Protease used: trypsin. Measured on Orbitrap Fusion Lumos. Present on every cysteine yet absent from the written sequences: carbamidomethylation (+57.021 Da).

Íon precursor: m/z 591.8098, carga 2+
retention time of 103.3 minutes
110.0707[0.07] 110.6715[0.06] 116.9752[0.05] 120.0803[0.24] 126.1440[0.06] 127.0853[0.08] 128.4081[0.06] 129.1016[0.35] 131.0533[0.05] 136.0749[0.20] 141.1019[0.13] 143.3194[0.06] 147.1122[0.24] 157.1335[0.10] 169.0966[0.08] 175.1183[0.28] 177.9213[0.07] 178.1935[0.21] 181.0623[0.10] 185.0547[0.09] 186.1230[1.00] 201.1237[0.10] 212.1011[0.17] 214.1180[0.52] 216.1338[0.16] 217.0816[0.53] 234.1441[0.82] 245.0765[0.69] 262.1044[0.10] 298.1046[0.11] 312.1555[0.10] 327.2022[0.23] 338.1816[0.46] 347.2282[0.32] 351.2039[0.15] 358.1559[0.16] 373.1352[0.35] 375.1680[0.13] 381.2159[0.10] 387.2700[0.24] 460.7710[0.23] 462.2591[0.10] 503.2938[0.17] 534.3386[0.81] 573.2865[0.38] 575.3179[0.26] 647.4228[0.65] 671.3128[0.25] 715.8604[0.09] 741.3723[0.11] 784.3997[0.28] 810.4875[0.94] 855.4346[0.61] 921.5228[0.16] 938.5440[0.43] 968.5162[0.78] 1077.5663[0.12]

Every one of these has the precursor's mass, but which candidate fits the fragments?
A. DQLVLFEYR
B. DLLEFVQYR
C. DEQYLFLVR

DEQYLFLVR, choice C. Matching the b and y ions to the spectrum gives 2 for A, 2 for B and 8 for C.

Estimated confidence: almost certain, 99%
Fragment ions:
y1 +R 175.1183
y3 +LV 387.2700
y4 +F 534.3386
y5 +L 647.4228
y6 +Y 810.4875
y7 +Q 938.5440
b2 +DE 245.0765
b3 +Q 373.1352
y7-NH3 921.5228
a2 217.0816
Imm-F 120.0803
Imm-Y 136.0749